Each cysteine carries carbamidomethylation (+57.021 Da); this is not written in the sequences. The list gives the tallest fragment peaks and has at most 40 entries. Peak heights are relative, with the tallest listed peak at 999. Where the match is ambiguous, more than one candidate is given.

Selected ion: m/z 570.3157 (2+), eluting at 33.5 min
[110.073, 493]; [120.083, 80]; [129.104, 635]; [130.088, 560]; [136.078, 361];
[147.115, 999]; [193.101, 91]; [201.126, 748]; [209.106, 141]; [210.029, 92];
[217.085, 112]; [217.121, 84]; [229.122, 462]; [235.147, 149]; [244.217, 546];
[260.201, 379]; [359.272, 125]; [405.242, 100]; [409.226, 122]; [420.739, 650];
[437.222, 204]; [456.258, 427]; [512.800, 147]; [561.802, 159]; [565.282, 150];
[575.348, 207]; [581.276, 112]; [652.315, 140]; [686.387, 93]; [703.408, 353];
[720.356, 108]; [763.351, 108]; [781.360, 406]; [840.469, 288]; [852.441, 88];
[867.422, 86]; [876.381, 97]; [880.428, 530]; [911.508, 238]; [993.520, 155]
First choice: DLAHQSEVIK (near certain, 99%)
Elemental formula: C49H82N14O17 | Explained intensity: 82% | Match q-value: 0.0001 | From protein: ATP-dependent Clp protease proteolytic subunit (CNY62_02470, A0A1D2L6Y7) | Protein positions: 115-124 | Species: Brochothrix thermosphacta
Explained peaks: 110.073 imm(H); 129.104 y1-H2O; 130.088 y1-NH3; 147.115 y1; 201.126 a2; 209.106 internal-AH; 217.085 internal-SE; 229.122 b2; 260.201 y2; 359.272 y3; 409.226 a4; 420.739 y7²⁺; 437.222 b4; 456.258 y8²⁺; 512.800 y9²⁺; 561.802 prec-NH3²⁺; 565.282 b5; 575.348 y5; 652.315 b6; 686.387 y6-NH3; 703.408 y6; 763.351 b7-H2O; 781.360 b7; 840.469 y7; 880.428 b8; 911.508 y8; 993.520 b9

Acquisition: The sample: material: bacterial cells; medium: meat simulation medium; time: exponential growth phase. The peptides result from digestion with trypsin. Acquired on Q Exactive HF-X with HCD.